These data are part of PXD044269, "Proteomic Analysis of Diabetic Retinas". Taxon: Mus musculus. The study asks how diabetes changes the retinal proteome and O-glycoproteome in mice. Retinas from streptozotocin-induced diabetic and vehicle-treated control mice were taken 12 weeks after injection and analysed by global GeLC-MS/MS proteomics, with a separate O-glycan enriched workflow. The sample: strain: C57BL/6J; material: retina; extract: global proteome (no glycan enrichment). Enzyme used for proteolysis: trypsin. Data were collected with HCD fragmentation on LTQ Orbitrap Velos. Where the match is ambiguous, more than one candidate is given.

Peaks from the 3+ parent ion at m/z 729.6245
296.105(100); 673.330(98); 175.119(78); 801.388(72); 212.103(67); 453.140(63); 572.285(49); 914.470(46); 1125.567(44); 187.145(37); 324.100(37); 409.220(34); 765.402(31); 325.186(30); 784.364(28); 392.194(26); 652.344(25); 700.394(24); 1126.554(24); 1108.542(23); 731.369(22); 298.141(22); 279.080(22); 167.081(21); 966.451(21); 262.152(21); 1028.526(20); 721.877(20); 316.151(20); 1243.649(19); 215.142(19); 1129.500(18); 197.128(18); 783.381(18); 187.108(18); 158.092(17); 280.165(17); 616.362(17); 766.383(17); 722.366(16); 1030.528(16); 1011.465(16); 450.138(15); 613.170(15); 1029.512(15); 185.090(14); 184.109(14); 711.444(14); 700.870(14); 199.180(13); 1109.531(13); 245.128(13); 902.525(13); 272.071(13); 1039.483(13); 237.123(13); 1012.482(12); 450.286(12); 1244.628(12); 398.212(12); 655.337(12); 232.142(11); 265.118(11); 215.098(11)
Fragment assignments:
y1 +R: 175.12
y2 +S: 262.15
y3 +F: 409.22
y4 +Y: 572.29
y5 +T: 673.33
y6 +Q: 801.39
y7 +L: 914.47
y8 +N: 1028.53
y9 +P: 1125.57
b2 +C[Carbamidomethyl]Y: 324.10
b3 +E: 453.14
b4 +C[Carbamidomethyl]: 613.17
y1-NH3: 158.09
y2-NH3: 245.13
y3-NH3: 392.19
y6-H2O: 783.38
y6-NH3: 784.36
y9-NH3: 1108.54
a2: 296.11
internal PN-CO: 184.11
internal PN: 212.10
internal TY-CO: 237.12
internal TY: 265.12
internal PNL: 325.19
Peptide matches:
- C[Carbamidomethyl]YEC[Carbamidomethyl]SSDC[Carbamidomethyl]PNLQTYFSR: 99%
Modifications: carbamidomethylation on C1, carbamidomethylation on C4 and carbamidomethylation on C8 | Calculated monoisotopic mass: 2185.8503 Da | Error: +0.6 ppm | Backbone bonds with an ion: 12 of 16 | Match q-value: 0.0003 | Stretches of unproven order: C1-Y2, S5-C8